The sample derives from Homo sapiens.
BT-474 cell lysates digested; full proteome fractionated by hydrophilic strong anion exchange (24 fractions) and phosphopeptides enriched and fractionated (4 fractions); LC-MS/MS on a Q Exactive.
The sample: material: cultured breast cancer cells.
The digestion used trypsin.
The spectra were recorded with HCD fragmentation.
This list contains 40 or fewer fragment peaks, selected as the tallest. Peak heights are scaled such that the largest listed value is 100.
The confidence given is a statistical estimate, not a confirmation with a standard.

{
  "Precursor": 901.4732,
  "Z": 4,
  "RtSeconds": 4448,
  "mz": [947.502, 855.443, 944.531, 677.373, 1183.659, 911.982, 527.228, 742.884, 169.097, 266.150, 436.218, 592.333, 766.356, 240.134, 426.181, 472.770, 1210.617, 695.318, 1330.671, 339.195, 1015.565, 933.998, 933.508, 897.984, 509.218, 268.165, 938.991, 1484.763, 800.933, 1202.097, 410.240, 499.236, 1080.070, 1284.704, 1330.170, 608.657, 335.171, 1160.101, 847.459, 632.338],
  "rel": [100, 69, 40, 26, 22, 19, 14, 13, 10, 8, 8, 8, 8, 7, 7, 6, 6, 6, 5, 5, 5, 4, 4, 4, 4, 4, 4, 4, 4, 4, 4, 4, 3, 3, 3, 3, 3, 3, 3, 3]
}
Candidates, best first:
1) ARGAPSPGVLGPHASEPQLAPPAC(cam)TPAAPAVPGPPGPR (0.90)
Chemical formula: C159H252N48O46S | Intensity explained: 88% | Backbone bonds with an ion: 10 of 37
Peak assignments: 169.097 [internal-AP], 240.134 [internal-PAA], 266.150 [internal-APP], 268.165 [internal-LGP], 339.195 [y7 2+], 410.240 [internal-PQLA], 426.181 [internal-PPAC(cam)], 472.770 [y10 2+], 527.228 [internal-PPAC(cam)T], 592.333 [y13 2+], 677.373 [y7], 742.884 [b16 2+], 855.443 [b18 2+], 911.982 [b19 2+], 938.991 [b20-NH3 2+], 944.531 [y10], 947.502 [b20 2+], 1015.565 [y11], 1080.070 [b23 2+], 1160.101 [b24 2+], 1183.659 [y13], 1202.097 [b25-NH3 2+], 1210.617 [b25 2+], 1284.704 [y14], 1330.170 [b28 2+], 1330.671 [b28 2+ isotope], 1484.763 [b16]